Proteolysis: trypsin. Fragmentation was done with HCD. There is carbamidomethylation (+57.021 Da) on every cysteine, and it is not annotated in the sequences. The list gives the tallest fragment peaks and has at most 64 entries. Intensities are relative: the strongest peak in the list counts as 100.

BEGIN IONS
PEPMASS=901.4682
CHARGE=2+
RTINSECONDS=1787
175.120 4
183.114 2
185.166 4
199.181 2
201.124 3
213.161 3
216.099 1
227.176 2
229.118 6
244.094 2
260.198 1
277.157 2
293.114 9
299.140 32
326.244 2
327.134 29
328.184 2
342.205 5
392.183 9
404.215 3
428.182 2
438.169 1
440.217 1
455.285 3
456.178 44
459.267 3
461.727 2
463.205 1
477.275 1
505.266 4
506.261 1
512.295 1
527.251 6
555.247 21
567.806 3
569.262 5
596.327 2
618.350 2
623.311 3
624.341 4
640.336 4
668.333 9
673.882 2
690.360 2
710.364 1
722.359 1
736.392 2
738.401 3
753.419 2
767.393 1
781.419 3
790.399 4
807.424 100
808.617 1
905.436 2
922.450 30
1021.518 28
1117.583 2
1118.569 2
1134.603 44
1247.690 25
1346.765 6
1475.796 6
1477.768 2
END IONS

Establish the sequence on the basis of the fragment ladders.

The 2+ precursor at m/z 901.4682 corresponds to a neutral mass of 1800.922 Da.

From a start of water plus a proton (19.018), the y ions read from the C-terminal end:
y1 175.120: +156.102 = R
y ion 459.267: +284.147 = a gap consistent with F + H, or Q + R
y ion 596.327: +137.060 = H
y ion 710.364: +114.037 = N
y ion 807.424: +97.060 = P
y ion 922.450: +115.026 = D
y ion 1021.518: +99.068 = V
y ion 1134.603: +113.085 = L/I
y ion 1247.690: +113.087 = L/I
y ion 1346.765: +99.075 = V
y ion 1475.796: +129.031 = E
Whole peptide (MH+) minus the last y ion: 326.13 = maybe Y + Y

Beginning at a proton (1.007), read the b ions from the N-terminus:
b2 327.134: +326.127 = maybe Y + Y
b3 456.178: +129.044 = E
b4 555.247: +99.069 = V
b5 668.333: +113.086 = L/I
b6 781.419: +113.086 = L/I

The steps fix [326.127 Da]EVLLVDPNH[284.147 Da]R, where a mass stands for residues that they leave open. I and L are not distinguished.

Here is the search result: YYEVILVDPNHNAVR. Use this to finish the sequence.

326.127 Da is YY, whose residues add up to 326.127.
284.147 Da is NAV, whose residues add up to 284.148.
The peptide's calculated mass is 1800.916 Da.

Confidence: 99%
Labelled peaks: 175.120 y1, 185.166 int VI-CO, 199.181 int IL-CO, 201.124 int EV-CO, 213.161 int VI, 227.176 int IL, 229.118 int EV, 293.114 int YE, 299.140 a2, 326.244 int VIL, 327.134 b2, 342.205 int EVI, 392.183 int YEV, 404.215 y7²⁺, 428.182 a3, 438.169 b3-H2O, 455.285 int EVIL, 456.178 b3, 459.267 y4, 461.727 y8²⁺, 463.205 int PNHN, 505.266 int YEVI, 527.251 a4, 555.247 b4, 567.806 y10²⁺, 596.327 y5, 624.341 y11²⁺, 640.336 a5, 668.333 b5, 673.882 y12²⁺, 710.364 y6, 738.401 y13²⁺, 753.419 a6, 781.419 b6, 790.399 y7-NH3, 807.424 y7, 905.436 y8-NH3, 922.450 y8, 1021.518 y9, 1117.583 y10-NH3, 1134.603 y10, 1247.690 y11, 1346.765 y12, 1475.796 y13